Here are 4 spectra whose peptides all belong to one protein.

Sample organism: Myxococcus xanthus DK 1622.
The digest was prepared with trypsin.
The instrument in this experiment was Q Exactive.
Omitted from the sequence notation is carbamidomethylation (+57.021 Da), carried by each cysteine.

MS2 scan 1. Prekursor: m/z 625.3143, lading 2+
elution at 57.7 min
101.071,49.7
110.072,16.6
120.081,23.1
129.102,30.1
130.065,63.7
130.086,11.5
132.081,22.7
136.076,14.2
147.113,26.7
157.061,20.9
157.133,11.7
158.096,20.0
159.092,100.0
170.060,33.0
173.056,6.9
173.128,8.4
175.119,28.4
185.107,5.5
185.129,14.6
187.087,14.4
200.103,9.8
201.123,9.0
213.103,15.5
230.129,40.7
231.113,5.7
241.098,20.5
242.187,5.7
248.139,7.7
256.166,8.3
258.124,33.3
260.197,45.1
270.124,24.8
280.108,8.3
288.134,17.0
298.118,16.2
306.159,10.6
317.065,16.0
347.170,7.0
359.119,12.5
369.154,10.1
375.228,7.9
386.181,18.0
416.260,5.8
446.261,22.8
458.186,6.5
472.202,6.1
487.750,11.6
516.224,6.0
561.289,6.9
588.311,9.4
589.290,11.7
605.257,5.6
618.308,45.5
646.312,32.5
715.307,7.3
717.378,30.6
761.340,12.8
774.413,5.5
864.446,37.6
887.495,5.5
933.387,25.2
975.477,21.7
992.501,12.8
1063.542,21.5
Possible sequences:
#1 WAQFVGDADLK (confidence 0.99)
Peak identities: 147.113 (y1 +K), 260.197 (y2 +L), 375.228 (y3 +D), 446.261 (y4 +A), 561.289 (y5 +D), 618.308 (y6 +G), 717.378 (y7 +V), 864.446 (y8 +F), 992.501 (y9 +Q), 1063.542 (y10 +A), 258.124 (b2 +WA), 386.181 (b3 +Q), 129.102 (y1-H2O), 130.086 (y1-NH3), 242.187 (y2-H2O), 975.477 (y9-NH3), 487.750 (y9-H2O++), 369.154 (b3-NH3), 516.224 (b4-NH3), 230.129 (a2), 173.056 (internal-GD), 200.103 (internal-AQ), 347.170 (internal-AQF), 359.119 (internal-GDAD), 101.071 (Q immonium), 120.081 (F immonium), 159.092 (W immonium)

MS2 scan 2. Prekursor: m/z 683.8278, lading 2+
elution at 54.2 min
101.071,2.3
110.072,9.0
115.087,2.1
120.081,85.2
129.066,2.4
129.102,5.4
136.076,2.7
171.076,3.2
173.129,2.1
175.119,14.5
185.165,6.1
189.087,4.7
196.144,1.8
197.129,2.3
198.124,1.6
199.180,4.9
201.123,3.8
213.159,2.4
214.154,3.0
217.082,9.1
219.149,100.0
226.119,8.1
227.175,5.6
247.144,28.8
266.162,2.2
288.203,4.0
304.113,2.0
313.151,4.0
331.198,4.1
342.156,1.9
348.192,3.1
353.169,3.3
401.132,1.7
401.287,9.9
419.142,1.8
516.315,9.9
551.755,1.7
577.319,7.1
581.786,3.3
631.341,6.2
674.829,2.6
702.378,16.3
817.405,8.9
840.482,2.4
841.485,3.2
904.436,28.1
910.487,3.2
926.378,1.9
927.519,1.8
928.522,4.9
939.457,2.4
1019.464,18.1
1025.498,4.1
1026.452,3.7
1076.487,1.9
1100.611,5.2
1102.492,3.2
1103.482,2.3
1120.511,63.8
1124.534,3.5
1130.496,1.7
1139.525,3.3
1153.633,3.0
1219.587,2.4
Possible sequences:
#1 FVTDSDADDILR (confidence 0.99)
Peak identities: 175.119 (y1 +R), 288.203 (y2 +L), 401.287 (y3 +I), 516.315 (y4 +D), 631.341 (y5 +D), 702.378 (y6 +A), 817.405 (y7 +D), 904.436 (y8 +S), 1019.464 (y9 +D), 1120.511 (y10 +T), 1219.587 (y11 +V), 247.144 (b2 +FV), 348.192 (b3 +T), 1102.492 (y10-H2O), 1103.482 (y10-NH3), 551.755 (y10-H2O++), 219.149 (a2), 674.829 (precursor-H2O++), 173.129 (internal-VT-CO), 189.087 (internal-TD-CO), 199.180 (internal-IL-CO), 201.123 (internal-VT), 217.082 (internal-TD), 227.175 (internal-IL), 304.113 (internal-TDS), 419.142 (internal-TDSD), 120.081 (F immonium)

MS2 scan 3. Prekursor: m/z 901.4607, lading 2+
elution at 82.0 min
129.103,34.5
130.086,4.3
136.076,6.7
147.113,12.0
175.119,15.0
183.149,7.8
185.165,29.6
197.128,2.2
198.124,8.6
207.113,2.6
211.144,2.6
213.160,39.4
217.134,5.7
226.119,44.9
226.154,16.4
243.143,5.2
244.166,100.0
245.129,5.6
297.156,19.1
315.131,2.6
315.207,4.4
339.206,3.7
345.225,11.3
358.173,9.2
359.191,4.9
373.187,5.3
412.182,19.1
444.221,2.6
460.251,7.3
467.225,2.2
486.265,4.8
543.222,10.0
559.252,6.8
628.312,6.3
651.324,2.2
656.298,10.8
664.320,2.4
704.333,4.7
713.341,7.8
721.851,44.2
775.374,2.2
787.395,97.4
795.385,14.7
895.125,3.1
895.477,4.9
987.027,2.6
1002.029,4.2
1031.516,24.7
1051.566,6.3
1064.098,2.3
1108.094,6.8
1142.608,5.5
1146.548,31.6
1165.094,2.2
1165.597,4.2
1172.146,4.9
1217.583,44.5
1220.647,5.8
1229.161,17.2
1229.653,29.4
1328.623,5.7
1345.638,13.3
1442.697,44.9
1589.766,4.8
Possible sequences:
#1 LVFPQADMLPTEDVAR (confidence 0.99)
Peak identities: 175.119 (y1 +R), 345.225 (y3 +VA), 460.251 (y4 +D), 787.395 (y7 +PTE), 1031.516 (y9 +ML), 1146.548 (y10 +D), 1217.583 (y11 +A), 1345.638 (y12 +Q), 1442.697 (y13 +P), 721.851 (y13++), 1589.766 (y14 +F), 795.385 (y14++), 213.160 (b2 +LV), 1328.623 (y12-NH3), 664.320 (y12-H2O++), 713.341 (y13-NH3++), 185.165 (a2), 183.149 (internal-LP-CO), 198.124 (internal-PQ-CO), 211.144 (internal-LP), 217.134 (internal-FP-CO), 226.119 (internal-PQ), 245.129 (internal-FP), 297.156 (internal-PQA), 315.131 (internal-QAD), 373.187 (internal-FPQ), 412.182 (internal-PQAD), 444.221 (internal-FPQA), 543.222 (internal-PQADM)

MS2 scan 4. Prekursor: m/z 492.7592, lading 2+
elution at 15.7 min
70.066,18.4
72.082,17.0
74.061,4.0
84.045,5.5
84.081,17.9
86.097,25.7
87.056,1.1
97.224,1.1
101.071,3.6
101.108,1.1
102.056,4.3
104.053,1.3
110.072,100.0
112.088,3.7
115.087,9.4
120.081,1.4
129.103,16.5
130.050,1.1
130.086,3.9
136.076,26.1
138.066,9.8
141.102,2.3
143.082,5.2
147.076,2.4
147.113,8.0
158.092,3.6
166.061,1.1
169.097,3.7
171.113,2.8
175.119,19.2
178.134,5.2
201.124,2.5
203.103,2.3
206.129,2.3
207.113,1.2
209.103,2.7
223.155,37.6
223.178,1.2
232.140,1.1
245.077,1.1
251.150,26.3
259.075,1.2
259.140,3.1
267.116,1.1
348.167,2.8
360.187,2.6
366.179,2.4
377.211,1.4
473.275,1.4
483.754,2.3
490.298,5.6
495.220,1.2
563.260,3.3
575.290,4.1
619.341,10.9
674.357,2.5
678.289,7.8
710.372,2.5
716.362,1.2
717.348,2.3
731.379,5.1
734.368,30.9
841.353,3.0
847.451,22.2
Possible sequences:
#1 HLDELTTR (confidence 0.99)
Peak identities: 175.119 (y1 +R), 377.211 (y3 +TT), 490.298 (y4 +L), 619.341 (y5 +E), 734.368 (y6 +D), 847.451 (y7 +L), 251.150 (b2 +HL), 366.179 (b3 +D), 495.220 (b4 +E), 158.092 (y1-NH3), 259.140 (y2-NH3), 360.187 (y3-NH3), 473.275 (y4-NH3), 716.362 (y6-H2O), 717.348 (y6-NH3), 348.167 (b3-H2O), 223.155 (a2), 483.754 (precursor-H2O++), 203.103 (internal-TT), 245.077 (internal-DE), 74.061 (T immonium), 84.045 (E-H2O immonium), 86.097 (L/I immonium), 102.056 (E immonium), 110.072 (H immonium), 112.088 (R-NH3 immonium)

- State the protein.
  Radical SAM core domain-containing protein (MXAN_6263, Q1CYY1).

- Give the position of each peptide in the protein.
  HLDELTTR (24-31), LVFPQADMLPTEDVAR (75-90), WAQFVGDADLK (167-177), FVTDSDADDILR (244-255).

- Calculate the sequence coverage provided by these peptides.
  The sequence coverage is 47 of 442 residues, equal to 11%.